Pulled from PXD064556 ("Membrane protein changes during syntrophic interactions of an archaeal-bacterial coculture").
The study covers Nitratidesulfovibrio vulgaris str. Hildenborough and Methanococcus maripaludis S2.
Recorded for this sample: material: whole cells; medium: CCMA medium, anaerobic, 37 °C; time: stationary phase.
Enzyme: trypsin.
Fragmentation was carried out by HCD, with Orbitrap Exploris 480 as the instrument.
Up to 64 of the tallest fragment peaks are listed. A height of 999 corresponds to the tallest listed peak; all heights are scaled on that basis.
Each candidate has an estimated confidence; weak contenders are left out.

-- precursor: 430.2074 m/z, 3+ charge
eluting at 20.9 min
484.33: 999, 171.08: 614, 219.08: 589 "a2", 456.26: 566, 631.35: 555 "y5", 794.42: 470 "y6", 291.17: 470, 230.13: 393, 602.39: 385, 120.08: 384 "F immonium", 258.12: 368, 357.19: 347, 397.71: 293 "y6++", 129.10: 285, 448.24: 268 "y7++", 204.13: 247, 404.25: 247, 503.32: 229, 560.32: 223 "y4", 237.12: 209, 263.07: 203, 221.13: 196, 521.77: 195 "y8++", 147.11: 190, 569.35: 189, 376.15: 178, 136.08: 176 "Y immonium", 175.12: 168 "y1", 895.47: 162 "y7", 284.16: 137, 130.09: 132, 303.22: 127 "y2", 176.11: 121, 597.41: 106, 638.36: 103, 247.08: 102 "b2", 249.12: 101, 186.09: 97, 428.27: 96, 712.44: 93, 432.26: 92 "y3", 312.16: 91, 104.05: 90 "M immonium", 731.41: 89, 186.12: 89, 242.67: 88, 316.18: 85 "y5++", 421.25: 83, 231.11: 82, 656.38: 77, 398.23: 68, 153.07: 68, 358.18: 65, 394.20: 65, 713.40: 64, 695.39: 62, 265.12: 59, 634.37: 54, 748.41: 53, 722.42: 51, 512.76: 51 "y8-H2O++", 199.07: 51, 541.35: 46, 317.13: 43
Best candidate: DMFTYAQEKR
Confidence: 99%
Mods: none
Calculated mass: 1287.5918 Da
Explained intensity: 32%
Backbone bonds with an ion: 8 of 9
From protein: Periplasmic chaperone PpiD (DVU_1065, Q72D64)
Protein positions: 178-187
Measured neutral mass: 1287.600 Da